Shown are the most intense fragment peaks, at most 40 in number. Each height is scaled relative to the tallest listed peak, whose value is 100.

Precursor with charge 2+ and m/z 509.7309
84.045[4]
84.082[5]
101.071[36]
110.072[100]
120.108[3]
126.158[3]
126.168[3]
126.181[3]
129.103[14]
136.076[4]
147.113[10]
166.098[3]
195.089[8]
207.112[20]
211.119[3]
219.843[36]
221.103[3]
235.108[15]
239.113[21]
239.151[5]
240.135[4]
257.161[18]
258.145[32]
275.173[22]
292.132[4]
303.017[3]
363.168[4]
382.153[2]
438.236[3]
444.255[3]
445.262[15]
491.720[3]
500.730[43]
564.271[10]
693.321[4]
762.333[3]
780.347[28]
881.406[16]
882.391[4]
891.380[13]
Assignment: HTSESTNSR
Estimated confidence: 99%
Calculated mass: 1017.4476 Da
Measured neutral mass: 1017.447 Da
Order not fixed by the main ion series: S5-R9
Interpreted peaks:
- immonium E-H2O, 84.045
- immonium H, 110.072
- a_2+, 211.119
- b_2-H2O+, 221.103
- b_2+, 239.113
- p-H2O++, 500.730
- y_5+, 564.271
- y_6+, 693.321
- y_7-H2O+, 762.333
- y_7+, 780.347
- y_8+, 881.406

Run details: Source organism: Drosophila melanogaster. The sample: material: flight muscle. Proteins were proteolysed with trypsin. Acquired on Q Exactive HF with HCD.